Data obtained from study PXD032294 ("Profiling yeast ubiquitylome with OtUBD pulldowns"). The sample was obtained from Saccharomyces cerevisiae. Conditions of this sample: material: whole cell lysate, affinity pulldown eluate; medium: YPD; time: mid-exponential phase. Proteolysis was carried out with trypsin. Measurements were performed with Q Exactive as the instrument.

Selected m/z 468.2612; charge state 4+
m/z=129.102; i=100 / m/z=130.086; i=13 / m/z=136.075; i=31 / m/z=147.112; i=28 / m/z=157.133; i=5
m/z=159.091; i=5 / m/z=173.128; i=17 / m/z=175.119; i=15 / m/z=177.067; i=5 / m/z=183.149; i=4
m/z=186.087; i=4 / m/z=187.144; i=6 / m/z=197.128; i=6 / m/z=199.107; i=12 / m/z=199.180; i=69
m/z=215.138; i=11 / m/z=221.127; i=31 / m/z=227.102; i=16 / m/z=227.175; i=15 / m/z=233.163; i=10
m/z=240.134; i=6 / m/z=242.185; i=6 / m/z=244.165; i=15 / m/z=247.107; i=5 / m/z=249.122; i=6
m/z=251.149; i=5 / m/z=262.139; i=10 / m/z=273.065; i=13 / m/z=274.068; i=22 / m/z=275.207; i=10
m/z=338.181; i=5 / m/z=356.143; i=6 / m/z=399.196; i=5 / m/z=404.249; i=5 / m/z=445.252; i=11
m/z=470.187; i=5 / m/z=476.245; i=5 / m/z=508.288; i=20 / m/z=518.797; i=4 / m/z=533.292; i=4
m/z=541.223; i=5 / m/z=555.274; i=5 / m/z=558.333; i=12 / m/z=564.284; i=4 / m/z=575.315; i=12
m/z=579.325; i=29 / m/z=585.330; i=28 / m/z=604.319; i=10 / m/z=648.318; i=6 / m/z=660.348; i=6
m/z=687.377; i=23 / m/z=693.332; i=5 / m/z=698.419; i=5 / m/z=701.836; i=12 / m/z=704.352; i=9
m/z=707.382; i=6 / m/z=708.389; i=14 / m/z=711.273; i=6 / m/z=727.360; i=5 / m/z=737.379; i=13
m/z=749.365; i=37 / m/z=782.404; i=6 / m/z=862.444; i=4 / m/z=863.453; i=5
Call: LILKPEENALTDEEKK
Match probability: 0.99
Alternative assignments: none found
Modified residues: none
Formula: C82H140N20O29
Calculated monoisotopic mass: 1869.0095 Da
Explained intensity: 38%
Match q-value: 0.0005
From protein: Probable alpha-1,6-mannosyltransferase MNN11 (MNN11, P46985)
Protein positions: 115-130
Precursor neutral mass: 1869.016 Da
Residues the ladder does not order: L3-K4, P5-A9
Peak labels:
y1-H2O+	129.102
a2+	199.180
y6+	749.365
y1+	147.112
b2+	227.175
y1-NH3+	130.086
y12++	701.836
y2+	275.207
int PEE	356.143
y5+	648.318
int PEEN	470.187
y3+	404.249
int PEENA	541.223
y4+	533.292
y7+	862.444